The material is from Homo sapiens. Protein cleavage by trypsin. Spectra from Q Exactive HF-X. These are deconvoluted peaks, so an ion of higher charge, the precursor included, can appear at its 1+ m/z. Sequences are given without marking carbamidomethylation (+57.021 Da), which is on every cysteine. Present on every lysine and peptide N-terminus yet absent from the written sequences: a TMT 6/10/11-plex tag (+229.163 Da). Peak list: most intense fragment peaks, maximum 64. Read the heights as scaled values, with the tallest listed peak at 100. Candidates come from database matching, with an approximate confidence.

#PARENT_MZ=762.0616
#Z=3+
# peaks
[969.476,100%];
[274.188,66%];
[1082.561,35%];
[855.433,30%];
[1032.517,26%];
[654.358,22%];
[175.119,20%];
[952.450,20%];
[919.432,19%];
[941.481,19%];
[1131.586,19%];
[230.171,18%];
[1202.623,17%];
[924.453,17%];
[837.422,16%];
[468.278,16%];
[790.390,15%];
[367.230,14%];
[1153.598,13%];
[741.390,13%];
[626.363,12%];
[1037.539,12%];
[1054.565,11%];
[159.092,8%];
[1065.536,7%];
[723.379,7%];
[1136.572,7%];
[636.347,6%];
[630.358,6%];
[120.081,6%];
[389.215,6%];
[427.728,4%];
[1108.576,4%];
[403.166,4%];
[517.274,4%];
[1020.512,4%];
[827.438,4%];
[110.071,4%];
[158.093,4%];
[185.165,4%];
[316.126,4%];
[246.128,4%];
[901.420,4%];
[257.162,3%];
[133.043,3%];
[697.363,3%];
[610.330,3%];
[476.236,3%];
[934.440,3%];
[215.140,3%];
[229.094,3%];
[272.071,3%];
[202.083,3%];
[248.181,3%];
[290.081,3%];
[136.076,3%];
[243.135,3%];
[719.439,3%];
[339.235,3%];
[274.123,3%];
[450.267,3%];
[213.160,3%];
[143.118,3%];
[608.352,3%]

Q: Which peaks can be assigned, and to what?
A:
mz,ion
175.119,y1
274.188,y2
389.215,y3
517.274,y4
630.358,y5
790.390,y6
919.432,y7
1032.517,y8
1131.586,y9
1202.623,y10
367.230,b1
468.278,b2
654.358,b3
741.390,b4
855.433,b5
969.476,b6
1082.561,b7
1153.598,b8
158.093,y1-NH3
257.162,y2-NH3
901.420,y7-H2O
450.267,b2-H2O
636.347,b3-H2O
723.379,b4-H2O
837.422,b5-H2O
952.450,b6-NH3
476.236,b6-H2O²⁺
1065.536,b7-NH3
1136.572,b8-NH3
339.235,a1
626.363,a3
827.438,a5
941.481,a6
1054.565,a7
185.165,VL-CO internal
202.083,SN internal
213.160,VL internal
215.140,LE-CO internal
229.094,NN internal
243.135,LE internal
246.128,CL-CO internal
272.071,EC-H2O internal
274.123,CL internal
290.081,EC internal
316.126,SNN internal
403.166,LEC internal
110.071,imm(H)
133.043,imm(C(cam))
159.092,imm(W)
230.171,intact tag

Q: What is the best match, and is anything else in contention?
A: HTWSNNLAVLECLQDVR (confidence 99%)

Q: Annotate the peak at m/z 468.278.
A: Ion b2 is the peak at m/z 468.278: the first 2 residues (HT), charge 1+.

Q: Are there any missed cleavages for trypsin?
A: It has none.